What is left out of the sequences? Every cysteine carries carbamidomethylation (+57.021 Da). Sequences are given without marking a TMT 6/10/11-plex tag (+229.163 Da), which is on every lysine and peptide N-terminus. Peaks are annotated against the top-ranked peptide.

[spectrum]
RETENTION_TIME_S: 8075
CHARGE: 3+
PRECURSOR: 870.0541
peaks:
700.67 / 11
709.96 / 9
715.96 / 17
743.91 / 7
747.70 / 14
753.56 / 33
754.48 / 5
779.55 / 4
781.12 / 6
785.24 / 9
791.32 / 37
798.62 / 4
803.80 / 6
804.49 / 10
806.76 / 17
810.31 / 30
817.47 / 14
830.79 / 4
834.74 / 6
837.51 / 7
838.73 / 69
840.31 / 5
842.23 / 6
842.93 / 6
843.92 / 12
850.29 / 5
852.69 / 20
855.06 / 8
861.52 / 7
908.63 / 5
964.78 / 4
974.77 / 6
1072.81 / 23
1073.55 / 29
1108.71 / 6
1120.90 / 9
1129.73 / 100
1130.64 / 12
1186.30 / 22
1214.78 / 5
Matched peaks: no ion series assigned
Likeliest peptide: none found

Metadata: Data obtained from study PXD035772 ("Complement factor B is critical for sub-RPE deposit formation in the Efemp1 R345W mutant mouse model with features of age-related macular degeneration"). The sample originates from Mus musculus. Digested with trypsin. These are CID spectra acquired on Orbitrap Fusion Lumos. The fragment scans are low resolution (about ±0.5 m/z).